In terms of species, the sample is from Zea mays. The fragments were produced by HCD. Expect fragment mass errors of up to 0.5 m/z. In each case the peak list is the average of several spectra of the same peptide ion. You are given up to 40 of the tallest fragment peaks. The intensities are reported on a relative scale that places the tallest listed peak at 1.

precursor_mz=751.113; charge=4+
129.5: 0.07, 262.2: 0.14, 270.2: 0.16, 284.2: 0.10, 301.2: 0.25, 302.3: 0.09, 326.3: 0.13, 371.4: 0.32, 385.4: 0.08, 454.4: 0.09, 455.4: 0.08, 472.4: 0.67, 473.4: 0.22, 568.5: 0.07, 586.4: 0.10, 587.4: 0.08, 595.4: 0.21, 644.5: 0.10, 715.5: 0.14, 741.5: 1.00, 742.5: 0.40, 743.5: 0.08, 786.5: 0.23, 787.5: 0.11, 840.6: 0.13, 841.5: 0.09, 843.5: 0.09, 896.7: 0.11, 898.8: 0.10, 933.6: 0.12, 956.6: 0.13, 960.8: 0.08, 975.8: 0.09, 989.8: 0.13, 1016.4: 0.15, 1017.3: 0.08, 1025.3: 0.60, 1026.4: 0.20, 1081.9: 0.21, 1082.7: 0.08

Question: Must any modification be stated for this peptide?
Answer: Yes, namely carbamidomethylation on C9.

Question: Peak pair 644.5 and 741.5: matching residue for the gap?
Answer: Delta = 97.0; match: proline (P) (residue mass 97.1).

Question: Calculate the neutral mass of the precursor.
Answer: 3000.423 Da, calculated as (m/z − 1.00728) × 4.

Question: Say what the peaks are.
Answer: 262.2 [y2], 472.4 [y4], 644.5 [y6], 741.5 [y7], 371.4 [y7^2], 840.6 [y8], 898.8 [y16^2], 301.2 [b2], 715.5 [b6], 786.5 [b7], 933.6 [b8], 896.7 [b15^2], 989.8 [b16^2], 1025.3 [b17^2], 1081.9 [b18^2], 454.4 [y4-H2O], 473.4 [y4 M+1], 742.5 [y7 M+1], 787.5 [b7 M+1], 841.5 [y8 M+1]

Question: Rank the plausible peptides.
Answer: {"YHTQGQAFC(+57.02)LSVFDHWAIVPGDPLDK": "near certain"}

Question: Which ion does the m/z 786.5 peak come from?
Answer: m/z 786.5 is due to b7, that is, the first 7 residues (YHTQGQA), charge 1+.

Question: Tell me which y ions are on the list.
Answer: y2, y4, y6, y7, y8 and y16.